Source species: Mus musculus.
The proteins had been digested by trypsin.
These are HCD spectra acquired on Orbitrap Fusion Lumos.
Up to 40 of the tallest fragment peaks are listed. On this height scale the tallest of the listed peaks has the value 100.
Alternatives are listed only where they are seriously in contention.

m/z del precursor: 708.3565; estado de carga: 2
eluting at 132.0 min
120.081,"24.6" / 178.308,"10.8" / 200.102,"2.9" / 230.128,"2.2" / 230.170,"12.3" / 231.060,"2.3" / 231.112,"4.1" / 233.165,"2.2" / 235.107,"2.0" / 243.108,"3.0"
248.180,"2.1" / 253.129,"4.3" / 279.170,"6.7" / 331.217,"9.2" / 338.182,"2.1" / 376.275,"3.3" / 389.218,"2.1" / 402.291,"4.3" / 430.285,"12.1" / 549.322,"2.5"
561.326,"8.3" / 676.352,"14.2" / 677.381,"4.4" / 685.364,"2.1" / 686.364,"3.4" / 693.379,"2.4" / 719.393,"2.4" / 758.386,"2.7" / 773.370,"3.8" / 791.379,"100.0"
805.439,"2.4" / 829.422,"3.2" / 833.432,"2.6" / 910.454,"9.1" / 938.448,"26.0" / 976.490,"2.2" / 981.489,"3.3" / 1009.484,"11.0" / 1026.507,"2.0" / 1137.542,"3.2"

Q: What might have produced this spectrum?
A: [+229.1629]-TVMDDFAQFL
Match confidence: very strong
Other possibilities: -

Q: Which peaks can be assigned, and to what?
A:
  120.081 Imm-F
  200.102 int. AQ
  230.170 whole tag
  231.060 int. DD
  279.170 y2
  331.217 b1
  389.218 y3-18
  402.291 a2
  430.285 b2
  561.326 b3
  676.352 b4
  773.370 b5-18
  791.379 b5
  910.454 a6
  938.448 b6
  981.489 a7
  1009.484 b7
  1137.542 b8